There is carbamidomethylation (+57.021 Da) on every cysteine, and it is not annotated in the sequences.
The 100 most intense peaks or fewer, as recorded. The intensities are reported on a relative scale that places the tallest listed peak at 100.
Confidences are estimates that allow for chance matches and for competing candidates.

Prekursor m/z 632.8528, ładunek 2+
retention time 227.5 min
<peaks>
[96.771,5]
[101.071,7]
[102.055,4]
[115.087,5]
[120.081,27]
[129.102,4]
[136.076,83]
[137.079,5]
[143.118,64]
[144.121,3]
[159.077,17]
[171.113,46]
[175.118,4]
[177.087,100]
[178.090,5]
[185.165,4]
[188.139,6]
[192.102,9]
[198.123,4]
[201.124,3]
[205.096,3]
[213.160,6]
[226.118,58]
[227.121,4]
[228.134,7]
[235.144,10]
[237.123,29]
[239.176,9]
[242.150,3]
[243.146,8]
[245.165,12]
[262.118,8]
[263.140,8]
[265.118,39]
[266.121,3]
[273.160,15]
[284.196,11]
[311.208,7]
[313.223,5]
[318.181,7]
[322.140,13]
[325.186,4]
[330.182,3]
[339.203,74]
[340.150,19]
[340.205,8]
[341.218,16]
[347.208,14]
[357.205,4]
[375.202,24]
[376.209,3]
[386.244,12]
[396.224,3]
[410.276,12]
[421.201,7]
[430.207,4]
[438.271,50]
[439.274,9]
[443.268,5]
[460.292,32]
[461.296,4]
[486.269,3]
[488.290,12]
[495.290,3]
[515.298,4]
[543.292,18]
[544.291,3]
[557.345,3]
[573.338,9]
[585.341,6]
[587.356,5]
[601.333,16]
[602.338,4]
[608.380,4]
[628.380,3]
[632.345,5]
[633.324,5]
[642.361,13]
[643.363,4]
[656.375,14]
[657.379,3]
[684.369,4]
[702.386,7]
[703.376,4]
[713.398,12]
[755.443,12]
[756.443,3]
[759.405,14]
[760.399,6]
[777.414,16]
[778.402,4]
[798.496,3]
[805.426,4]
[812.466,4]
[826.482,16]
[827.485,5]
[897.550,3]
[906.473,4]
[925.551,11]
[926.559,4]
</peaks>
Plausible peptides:
* GILGFPQIVYTG - 99%
Modifications: none | Molecular formula: C61H93N13O16 | Error: +3.7 ppm | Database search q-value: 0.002 | Neutral mass: 1263.691 Da | Specificity: one end was not made by the enzyme
What each peak is:
  101.071 immonium Q
  120.081 immonium F
  136.076 immonium Y
  137.079 immonium Y M+1
  143.118 a2
  144.121 a2 M+1
  159.077 y2-H2O
  171.113 b2
  177.087 y2
  178.090 y2 M+1
  185.165 internal IV-CO
  198.123 internal PQ-CO
  205.096 internal GF
  213.160 internal IV
  226.118 internal PQ
  227.121 internal PQ M+1
  235.144 internal VY-CO
  237.123 internal YT-CO
  242.150 internal QI
  263.140 internal VY
  265.118 internal YT
  266.121 internal YT M+1
  284.196 b3
  313.223 a4
  318.181 internal LGF
  322.140 y3-H2O
  339.203 internal PQI
  340.150 y3
  340.205 internal PQI M+1
  341.218 b4
  430.207 internal GFPQ
  438.271 internal PQIV
  439.274 internal PQIV M+1
  460.292 a5
  461.296 a5 M+1
  486.269 internal FPQI
  488.290 b5
  557.345 a6
  585.341 b6
  601.333 internal PQIVY
  602.338 internal PQIVY M+1
  702.386 internal PQIVYT
  713.398 b7
  759.405 y7-H2O
  777.414 y7
  826.482 b8
  827.485 b8 M+1
  897.550 a9
  906.473 y8-H2O
  925.551 b9
  926.559 b9 M+1

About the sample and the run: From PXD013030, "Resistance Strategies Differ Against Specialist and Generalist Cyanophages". The digest was prepared with trypsin. Setup: Q Exactive, HCD.